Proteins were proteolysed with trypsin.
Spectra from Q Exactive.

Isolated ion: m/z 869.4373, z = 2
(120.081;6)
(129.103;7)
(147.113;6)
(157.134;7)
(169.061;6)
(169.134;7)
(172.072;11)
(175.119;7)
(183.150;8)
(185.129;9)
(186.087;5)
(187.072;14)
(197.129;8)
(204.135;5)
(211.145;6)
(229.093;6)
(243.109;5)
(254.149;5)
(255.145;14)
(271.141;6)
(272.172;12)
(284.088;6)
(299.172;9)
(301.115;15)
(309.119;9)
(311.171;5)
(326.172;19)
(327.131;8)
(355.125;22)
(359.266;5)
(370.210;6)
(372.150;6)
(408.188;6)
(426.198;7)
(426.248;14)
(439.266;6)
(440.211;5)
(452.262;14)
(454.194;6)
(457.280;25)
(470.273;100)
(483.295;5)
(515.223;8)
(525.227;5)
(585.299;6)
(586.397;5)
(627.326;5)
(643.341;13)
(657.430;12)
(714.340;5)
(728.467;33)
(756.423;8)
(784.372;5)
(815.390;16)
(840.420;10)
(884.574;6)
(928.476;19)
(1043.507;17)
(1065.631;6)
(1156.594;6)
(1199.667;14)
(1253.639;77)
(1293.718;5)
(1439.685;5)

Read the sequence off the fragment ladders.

The neutral mass of the precursor (m/z 869.4373, 2+) is 1736.860 Da.

y series, reading in from the C-terminus, initial value water plus a proton (19.018):
y1 175.119: +156.101 = R
y2 272.172: +97.053 = P
y4 470.273: +198.101 = a gap that could be P + T
y5 585.299: +115.026 = D
y6 714.340: +129.041 = E
y7 815.390: +101.050 = T
y8 928.476: +113.086 = L/I
y9 1043.507: +115.031 = D
y10 1156.594: +113.087 = L/I
y11 1253.639: +97.045 = P
The gap from the last y ion to the whole peptide (MH+) is 484.23, which corresponds to residues not identified by this step

b series, reading in from the N-terminus, initial value a proton (1.007):
b2 185.129: +184.122 = a gap that could be A + L/I
b3 299.172: +114.043 = N

Joining the ladders at b 299.172 and y 1253.639: 186.06 = a gap that could be W, or A + D, or E + G

From these steps alone: [gap 184.122]N[gap 186.06]PLDLTED[gap 198.101]PR. Read L as L or I.

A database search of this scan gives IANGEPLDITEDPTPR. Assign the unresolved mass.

Gap 184.122 -> IA (184.121)
Gap 186.06 -> GE (186.064)
Gap 198.101 -> PT (198.100)
Calculated mass 1736.858 Da; observed 1736.860 Da.

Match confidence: 99%
Labelled peaks:
157.13	a(2)+
169.06	int(GE-H2O)
172.07	int(NG)
175.12	y(1)+
183.15	int(PL-CO)
185.13	b(2)+
186.09	int(AN)
187.07	int(GE)
211.15	int(PL)
243.11	int(ANG)
255.15	y(2)-NH3+
272.17	y(2)+
299.17	b(3)+
301.12	int(NGE)
326.17	int(PLD)
372.15	int(ANGE)
452.26	y(4)-H2O+
470.27	y(4)+
585.30	y(5)+
627.33	y(11)++
714.34	y(6)+
815.39	y(7)+
928.48	y(8)+
1043.51	y(9)+
1156.59	y(10)+
1253.64	y(11)+